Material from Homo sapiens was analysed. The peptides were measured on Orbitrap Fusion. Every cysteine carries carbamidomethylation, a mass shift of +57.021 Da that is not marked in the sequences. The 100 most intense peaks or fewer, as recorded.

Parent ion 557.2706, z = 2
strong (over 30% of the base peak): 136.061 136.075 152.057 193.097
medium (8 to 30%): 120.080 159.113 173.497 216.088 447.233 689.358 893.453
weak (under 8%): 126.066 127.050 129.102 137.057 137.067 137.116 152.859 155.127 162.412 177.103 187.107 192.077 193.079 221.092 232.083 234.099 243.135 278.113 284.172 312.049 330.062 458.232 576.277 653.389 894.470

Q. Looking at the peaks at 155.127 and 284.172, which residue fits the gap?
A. With a residue mass of 129.043, glutamate (E) matches the gap of 129.045.

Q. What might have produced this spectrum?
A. GYGFIEYEK[Label:13C(6)15N(2)] [99%]

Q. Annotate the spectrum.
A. 120.080 = F immonium, 136.075 = Y immonium, 137.116 = y(1)-H2O, 155.127 = y(1), 193.097 = a(2), 221.092 = b(2), 278.113 = b(3), 284.172 = y(2), 447.233 = y(3), 576.277 = y(4), 689.358 = y(5), 893.453 = y(7), 894.470 = y(7) M+1

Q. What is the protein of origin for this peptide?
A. Poly(U)-binding-splicing factor PUF60 (PUF60, Q9UHX1), residues 268 to 276.

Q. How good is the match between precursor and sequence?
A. Computed m/z 557.2708, giving -0.3 ppm error.

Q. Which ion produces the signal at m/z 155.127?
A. The signal at m/z 155.127 corresponds to y(1), namely the last residue (K), charge 1+.

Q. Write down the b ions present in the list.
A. b2 and b3.